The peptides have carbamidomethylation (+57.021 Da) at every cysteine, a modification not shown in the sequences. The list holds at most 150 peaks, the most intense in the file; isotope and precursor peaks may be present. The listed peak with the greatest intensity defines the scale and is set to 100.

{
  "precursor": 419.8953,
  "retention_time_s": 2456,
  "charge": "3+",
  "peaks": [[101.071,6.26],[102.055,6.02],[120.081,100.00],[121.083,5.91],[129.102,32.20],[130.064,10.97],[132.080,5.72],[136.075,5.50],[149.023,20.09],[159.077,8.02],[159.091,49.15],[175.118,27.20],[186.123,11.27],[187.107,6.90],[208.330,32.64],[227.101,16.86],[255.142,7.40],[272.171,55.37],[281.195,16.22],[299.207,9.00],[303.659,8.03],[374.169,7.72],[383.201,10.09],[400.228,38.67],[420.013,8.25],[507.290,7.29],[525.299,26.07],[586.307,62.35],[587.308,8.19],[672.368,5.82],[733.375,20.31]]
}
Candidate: GKLPEFWQPR (99%)
Mods: none | Calculated mass: 1256.6666 Da | Error: -2.0 ppm | Share of listed intensity explained: 78% | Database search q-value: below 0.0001 | Precursor neutral mass: 1256.664 Da | Residues the ladder does not order: G1-K2, P4-E5
Identified fragments: 175.118 = y1 | 272.171 = y2 | 400.228 = y3 | 586.307 = y4 | 733.375 = y5 | 186.123 = b2 | 299.207 = b3 | 525.299 = b5 | 672.368 = b6 | 255.142 = y2-NH3 | 383.201 = y3-NH3 | 281.195 = b3-H2O | 507.290 = b5-H2O | 227.101 = int. PE | 374.169 = int. PEF | 101.071 = immonium Q | 102.055 = immonium E | 120.081 = immonium F | 159.091 = immonium W | 121.083 = immonium F iso1 | 587.308 = y4 iso1

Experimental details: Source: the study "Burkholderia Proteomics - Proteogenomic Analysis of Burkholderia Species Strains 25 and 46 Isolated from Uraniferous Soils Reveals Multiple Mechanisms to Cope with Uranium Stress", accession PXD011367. organism=Burkholderia sp. H5.7(2011). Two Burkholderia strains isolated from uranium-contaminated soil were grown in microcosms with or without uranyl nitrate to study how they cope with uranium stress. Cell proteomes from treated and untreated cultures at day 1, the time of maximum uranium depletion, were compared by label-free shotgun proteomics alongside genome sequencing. Recorded for this sample: strain: SRS-46; genome: SAMN08567954; material: cells; treatment: untreated (no uranium); dose: 0 µM uranium; time: 1 day; medium: 4 M medium with 0.04% yeast extract. Protease used: trypsin. The measurements were made on Q Exactive.